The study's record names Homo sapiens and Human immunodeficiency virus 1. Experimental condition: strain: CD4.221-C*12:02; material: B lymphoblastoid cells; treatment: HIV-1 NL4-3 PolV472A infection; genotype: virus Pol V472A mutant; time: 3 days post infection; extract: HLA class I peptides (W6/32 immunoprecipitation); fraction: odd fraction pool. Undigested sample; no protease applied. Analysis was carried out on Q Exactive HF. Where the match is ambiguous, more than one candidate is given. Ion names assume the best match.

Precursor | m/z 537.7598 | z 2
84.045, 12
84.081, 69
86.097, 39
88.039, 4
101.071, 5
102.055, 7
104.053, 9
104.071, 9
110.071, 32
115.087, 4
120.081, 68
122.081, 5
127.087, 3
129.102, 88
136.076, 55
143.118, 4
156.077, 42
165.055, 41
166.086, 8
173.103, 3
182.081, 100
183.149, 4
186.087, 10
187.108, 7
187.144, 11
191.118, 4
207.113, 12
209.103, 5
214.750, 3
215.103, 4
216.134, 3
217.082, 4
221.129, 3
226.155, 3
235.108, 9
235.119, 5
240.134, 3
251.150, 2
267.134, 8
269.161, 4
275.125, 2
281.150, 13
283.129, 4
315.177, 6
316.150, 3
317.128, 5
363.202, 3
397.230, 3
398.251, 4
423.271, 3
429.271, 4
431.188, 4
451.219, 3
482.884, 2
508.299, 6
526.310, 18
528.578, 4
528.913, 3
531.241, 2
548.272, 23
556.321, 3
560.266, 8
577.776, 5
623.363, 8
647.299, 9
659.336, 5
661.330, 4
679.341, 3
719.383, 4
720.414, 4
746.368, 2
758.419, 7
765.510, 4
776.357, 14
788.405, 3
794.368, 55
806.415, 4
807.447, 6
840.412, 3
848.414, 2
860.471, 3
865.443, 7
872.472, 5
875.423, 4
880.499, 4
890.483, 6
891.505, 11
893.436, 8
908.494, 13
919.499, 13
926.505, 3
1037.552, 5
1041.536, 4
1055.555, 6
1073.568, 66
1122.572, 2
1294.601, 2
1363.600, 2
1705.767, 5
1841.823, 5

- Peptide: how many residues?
  9 residues.

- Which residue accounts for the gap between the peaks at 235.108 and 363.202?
  The gap is 128.094, which matches lysine (K), residue mass 128.095.

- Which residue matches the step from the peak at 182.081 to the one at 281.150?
  Gap: 99.069 | Match: valine (V) | Residue mass: 99.068

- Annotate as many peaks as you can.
  y(1) +Y = 182.081, y(2) +V = 281.150, y(7) = 840.412, b(2) +FS = 235.108, b(3) +K = 363.202, b(6) +SQT = 679.341, b(7) +D = 794.368, b(8) +V = 893.436, b(6)-H2O = 661.330, b(7)-H2O = 776.357, b(8)-H2O = 875.423, a(2) = 207.113, a(8) = 865.443, int. TDV = 316.150, Q-NH3 immonium = 84.045, K-NH3 immonium = 84.081, D immonium = 88.039, Q immonium = 101.071, F immonium = 120.081, Y immonium = 136.076

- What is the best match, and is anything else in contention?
  FSKSQTDVY
Assignment confidence: firm, 99%

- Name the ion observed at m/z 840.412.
  m/z 840.412 = y(7); the last 7 residues (KSQTDVY), charge 1+.

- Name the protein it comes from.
  Spastin (SPAST, Q9UBP0, Homo sapiens), residues 204 to 212.

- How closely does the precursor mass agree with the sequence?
  That is an error of +2.0 ppm, since the calculated m/z is 537.7587.